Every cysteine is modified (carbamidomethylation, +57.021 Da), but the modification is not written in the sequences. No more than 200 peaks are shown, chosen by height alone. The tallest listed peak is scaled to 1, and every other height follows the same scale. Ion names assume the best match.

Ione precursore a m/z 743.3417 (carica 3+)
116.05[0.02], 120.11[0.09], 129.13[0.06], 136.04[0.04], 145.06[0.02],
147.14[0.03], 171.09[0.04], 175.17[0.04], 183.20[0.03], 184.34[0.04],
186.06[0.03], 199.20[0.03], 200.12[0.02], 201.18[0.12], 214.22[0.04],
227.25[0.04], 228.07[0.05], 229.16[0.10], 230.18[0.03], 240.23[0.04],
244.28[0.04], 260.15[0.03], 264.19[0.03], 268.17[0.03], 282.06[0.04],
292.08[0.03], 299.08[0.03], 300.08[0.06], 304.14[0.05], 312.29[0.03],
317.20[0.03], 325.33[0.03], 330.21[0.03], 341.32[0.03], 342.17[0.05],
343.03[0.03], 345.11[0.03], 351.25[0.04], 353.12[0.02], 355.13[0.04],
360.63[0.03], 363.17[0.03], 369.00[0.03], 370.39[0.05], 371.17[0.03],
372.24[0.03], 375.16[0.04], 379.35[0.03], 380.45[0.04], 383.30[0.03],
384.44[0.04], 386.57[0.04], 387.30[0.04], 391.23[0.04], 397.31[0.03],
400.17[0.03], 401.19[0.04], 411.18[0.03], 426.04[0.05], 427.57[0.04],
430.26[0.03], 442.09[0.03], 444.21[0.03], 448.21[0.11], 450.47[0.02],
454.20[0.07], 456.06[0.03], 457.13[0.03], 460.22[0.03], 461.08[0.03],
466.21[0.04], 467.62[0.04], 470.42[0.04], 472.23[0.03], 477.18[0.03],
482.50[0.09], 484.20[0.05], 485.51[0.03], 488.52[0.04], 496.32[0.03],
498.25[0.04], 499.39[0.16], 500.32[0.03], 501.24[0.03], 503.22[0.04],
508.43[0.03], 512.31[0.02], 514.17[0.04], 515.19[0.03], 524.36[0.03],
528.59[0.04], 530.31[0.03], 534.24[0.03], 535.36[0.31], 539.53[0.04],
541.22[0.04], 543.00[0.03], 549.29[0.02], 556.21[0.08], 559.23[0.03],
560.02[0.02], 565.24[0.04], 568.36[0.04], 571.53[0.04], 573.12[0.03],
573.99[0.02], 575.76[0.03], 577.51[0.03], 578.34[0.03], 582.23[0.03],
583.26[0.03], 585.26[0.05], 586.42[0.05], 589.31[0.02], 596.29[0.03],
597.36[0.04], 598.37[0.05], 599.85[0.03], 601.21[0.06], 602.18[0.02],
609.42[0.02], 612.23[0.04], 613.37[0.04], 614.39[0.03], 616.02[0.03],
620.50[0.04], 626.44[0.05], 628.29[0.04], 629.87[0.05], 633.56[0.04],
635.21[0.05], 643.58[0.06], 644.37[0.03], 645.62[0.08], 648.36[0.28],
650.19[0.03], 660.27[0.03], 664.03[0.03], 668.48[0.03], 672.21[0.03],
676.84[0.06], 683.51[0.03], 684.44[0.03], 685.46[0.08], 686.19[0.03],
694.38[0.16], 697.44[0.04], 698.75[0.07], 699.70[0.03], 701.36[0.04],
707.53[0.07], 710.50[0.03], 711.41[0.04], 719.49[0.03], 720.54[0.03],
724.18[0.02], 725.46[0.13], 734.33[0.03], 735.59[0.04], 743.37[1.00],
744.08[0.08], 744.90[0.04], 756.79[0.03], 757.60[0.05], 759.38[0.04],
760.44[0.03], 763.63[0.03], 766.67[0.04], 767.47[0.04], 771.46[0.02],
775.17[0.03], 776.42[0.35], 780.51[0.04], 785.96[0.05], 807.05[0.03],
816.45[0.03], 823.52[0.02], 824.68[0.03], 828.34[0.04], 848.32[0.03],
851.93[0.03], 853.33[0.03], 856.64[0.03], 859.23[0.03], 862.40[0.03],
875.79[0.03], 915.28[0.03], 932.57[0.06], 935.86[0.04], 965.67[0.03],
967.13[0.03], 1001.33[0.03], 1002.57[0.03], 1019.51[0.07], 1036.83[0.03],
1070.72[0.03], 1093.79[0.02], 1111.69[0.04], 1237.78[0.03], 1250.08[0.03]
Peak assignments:
| m/z | ion |
|---|---|
| 175.17 | y1 +R |
| 304.14 | y2 +E |
| 391.23 | y3 +S |
| 448.21 | y4 +G |
| 535.36 | y5 +S |
| 648.36 | y6 +L |
| 776.42 | y7 +Q |
| 932.57 | y9 +GV |
| 1019.51 | y10 +S |
| 229.16 | b2 +DL |
| 499.39 | b5 +AQA |
| 598.37 | b6 +V |
| 711.41 | b7 +L |
| 430.26 | y4-H2O |
| 411.18 | b4-NH3 |
| 694.38 | b7-NH3 |
| 596.29 | b11-H2O²⁺ |
| 599.85 | b12-H3PO4²⁺ |
| 201.18 | a2 |
| 500.32 | b5 isotope |
ID: DLAQAVLS(ph)DSESGVQLSGSER
Estimated confidence: about even
Could also be: DLAQAVLSDS(ph)ESGVQLSGSER [about even]; DLAQAVLSDSES(ph)GVQLSGSER [less likely]
Protein match: Rootletin (CROCC, Q5TZA2) | Residues: 455-475

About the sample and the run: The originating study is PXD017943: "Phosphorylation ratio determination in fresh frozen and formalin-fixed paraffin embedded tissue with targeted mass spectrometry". This one is from Homo sapiens. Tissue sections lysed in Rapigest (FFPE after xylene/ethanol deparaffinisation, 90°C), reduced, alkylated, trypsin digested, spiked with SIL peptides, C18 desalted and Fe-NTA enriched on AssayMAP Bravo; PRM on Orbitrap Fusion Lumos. Sample details: material: fresh frozen brain tissue; clinical group: glioblastoma multiforme. The mass spectrometer was Orbitrap Fusion Lumos. Fragment m/z values are accurate only to about 0.5.